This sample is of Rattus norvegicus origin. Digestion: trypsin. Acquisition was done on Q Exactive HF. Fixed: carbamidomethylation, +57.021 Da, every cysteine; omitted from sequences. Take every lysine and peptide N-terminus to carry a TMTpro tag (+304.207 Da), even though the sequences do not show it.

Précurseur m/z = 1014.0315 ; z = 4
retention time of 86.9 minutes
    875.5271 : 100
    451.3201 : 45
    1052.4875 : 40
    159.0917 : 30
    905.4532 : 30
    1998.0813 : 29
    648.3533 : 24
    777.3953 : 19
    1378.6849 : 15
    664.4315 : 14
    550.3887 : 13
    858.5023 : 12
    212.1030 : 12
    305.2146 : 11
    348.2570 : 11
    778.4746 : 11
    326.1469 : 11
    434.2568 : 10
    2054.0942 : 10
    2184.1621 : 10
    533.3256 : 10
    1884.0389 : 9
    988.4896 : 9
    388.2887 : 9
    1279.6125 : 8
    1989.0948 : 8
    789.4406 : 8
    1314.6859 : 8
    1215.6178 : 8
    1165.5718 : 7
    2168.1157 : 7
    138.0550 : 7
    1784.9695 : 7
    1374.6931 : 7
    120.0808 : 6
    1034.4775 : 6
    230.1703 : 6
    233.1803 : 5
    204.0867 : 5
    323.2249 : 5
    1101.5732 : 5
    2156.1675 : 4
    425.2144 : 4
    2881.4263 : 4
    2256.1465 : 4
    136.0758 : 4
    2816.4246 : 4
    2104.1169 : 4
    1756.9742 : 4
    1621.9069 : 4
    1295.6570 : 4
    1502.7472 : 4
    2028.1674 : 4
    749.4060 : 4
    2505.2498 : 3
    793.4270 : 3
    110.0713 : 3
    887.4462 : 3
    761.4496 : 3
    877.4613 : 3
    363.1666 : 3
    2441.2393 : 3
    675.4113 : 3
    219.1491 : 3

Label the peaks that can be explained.
y1 +K at 451.3201; y2 +V at 550.3887; y3 +N at 664.4315; y4 +N at 778.4746; y5 +P at 875.5271; b1 +E at 434.2568; b2 +V at 533.3256; b3 +D at 648.3533; b4 +E at 777.3953; b5 +Q at 905.4532; b6 +M[Oxidation] at 1052.4875; b7 +L at 1165.5718; b8 +N at 1279.6125; b9 +V at 1378.6849; y4-NH3 at 761.4496; y5-NH3 at 858.5023; b5-H2O at 887.4462; b6-CH4SO at 988.4896; b6-H2O at 1034.4775; b7-CH4SO at 1101.5732; b8-CH4SO at 1215.6178; b9-CH4SO at 1314.6859; b12-CH4SO at 1989.0948; a5 at 877.4613; int PN at 212.1030; int PNN at 326.1469; int PNNV at 425.2144; int QNK at 675.4113; immonium F at 120.0808; immonium Y at 136.0758; immonium W at 159.0917; intact tag at 305.2146

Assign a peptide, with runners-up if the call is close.
#1 EVDEQM[Oxidation]LNVQNKNSSYFVEWIPNNVK (confident)

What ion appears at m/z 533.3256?
m/z: 533.3256 | Ion: b2 | Description: the first 2 residues (EV), charge 1+

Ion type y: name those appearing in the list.
y1, y2, y3, y4 and y5.

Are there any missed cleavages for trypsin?
Missed sites: 1, after K12.

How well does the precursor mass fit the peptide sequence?
Error -4.1 ppm vs. calculated m/z 1014.0357.